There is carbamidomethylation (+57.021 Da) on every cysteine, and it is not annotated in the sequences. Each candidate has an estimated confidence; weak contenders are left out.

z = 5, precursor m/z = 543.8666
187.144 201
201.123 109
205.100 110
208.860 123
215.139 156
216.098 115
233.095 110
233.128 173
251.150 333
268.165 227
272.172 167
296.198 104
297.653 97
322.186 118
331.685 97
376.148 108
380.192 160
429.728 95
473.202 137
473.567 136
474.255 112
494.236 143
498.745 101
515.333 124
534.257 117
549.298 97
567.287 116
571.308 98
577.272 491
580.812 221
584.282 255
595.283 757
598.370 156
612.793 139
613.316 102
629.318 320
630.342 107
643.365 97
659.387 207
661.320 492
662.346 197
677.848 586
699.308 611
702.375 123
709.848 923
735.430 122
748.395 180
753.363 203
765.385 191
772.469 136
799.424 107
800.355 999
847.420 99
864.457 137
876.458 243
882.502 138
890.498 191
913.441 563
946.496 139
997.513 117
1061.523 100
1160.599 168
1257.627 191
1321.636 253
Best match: LHENTIGVMTNSPPYDFHM(+15.99)LNLR
Probability correct: 99%
Error: +0.8 ppm; Intensity explained: 47%; Backbone bonds with an ion: 15 of 22; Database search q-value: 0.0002; Precursor neutral mass: 2714.297 Da; Residues the ladder does not order: L1-H2, I6-G7, M9-N11, L20-R23
Ions assigned:
  709.848 y11^2
  595.283 b5
  677.848 y11-CH4SO^2
  661.320 y10^2
  577.272 b5-H2O
  251.150 b2
  629.318 y10-CH4SO^2
  1321.636 y10
  753.363 y12^2
  765.385 b7
  380.192 b3
  598.370 y5-CH4SO
  494.236 b4
  612.793 y9^2
  946.496 y7
  864.457 b8
  473.202 int(PPYD)
  473.567 y11^3
  515.333 y4
  735.430 y6-CH4SO
  567.287 a5
  376.148 int(PYD)
  799.424 y6
  1061.523 y8
  331.685 y5^2

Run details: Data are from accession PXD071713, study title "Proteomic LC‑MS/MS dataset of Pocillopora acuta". Source organism: Pocillopora acuta. Conditions of this sample: material: whole larvae (pool of 10); time: stage 4 settler. Cleavage enzyme: trypsin. Run on Q Exactive HF, fragmented with HCD.